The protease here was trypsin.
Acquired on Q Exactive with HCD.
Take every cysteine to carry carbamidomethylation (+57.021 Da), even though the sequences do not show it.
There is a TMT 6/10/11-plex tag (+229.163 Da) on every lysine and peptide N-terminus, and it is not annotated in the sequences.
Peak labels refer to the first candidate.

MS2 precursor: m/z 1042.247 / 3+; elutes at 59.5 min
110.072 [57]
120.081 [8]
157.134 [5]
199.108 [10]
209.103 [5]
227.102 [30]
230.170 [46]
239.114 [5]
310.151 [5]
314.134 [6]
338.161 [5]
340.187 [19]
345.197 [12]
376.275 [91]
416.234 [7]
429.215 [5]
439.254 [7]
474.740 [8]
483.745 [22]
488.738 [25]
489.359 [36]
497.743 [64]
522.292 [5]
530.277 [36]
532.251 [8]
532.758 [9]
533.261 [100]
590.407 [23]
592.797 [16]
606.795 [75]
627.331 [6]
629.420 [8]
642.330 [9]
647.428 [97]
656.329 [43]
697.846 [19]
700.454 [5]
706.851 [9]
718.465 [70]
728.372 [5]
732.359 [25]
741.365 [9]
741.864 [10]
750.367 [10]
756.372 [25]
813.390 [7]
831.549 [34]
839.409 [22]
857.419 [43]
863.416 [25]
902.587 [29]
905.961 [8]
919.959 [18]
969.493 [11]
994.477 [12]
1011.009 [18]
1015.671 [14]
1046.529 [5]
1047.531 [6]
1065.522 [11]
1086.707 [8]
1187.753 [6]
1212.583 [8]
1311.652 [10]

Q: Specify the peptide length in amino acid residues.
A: Peptide length = 26 residues.

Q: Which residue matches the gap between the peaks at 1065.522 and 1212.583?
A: It works out to 147.061, which fits phenylalanine (F) (residue mass 147.068).

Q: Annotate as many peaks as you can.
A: 376.275 (y1) | 489.359 (y2) | 590.407 (y3) | 647.428 (y4) | 718.465 (y5) | 831.549 (y6) | 902.587 (y7) | 1015.671 (y8) | 1086.707 (y9) | 1187.753 (y10) | 700.454 (y12^2+) | 345.197 (b1) | 416.234 (b2) | 530.277 (b3) | 627.331 (b4) | 756.372 (b5) | 857.419 (b6) | 994.477 (b7) | 497.743 (b7^2+) | 1065.522 (b8) | 533.261 (b8^2+) | 1212.583 (b9) | 606.795 (b9^2+) | 1311.652 (b10) | 656.329 (b10^2+) | 706.851 (b11^2+) | 750.367 (b12^2+) | 863.416 (b14^2+) | 919.959 (b15^2+) | 969.493 (b16^2+) | 629.420 (y4-H2O) | 839.409 (b6-H2O) | 488.738 (b7-H2O^2+) | 697.846 (b11-H2O^2+) | 741.365 (b12-H2O^2+) | 1011.009 (b17-H2O^2+) | 1046.529 (b18-H2O^2+) | 728.372 (a5) | 199.108 (internal PE-CO) | 209.103 (internal HA) | 227.102 (internal PE) | 239.114 (internal TH) | 310.151 (internal THA) | 314.134 (internal SPE) | 340.187 (internal PEI) | 439.254 (internal PEIV) | 110.072 (immonium H) | 120.081 (immonium F) | 230.170 (cleaved tag) | 741.864 (b12-H2O^2+ M+1)

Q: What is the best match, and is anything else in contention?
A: DANPETHAFVTSPEIVTALAIAGTLK
Assignment confidence: 99%

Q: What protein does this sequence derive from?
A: Aconitate hydratase, mitochondrial (Aco2, Q99KI0), residues 481 to 506.

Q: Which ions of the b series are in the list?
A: b1, b2, b3, b4, b5, b6, b7, b8, b9, b10, b11, b12, b14, b15 and b16.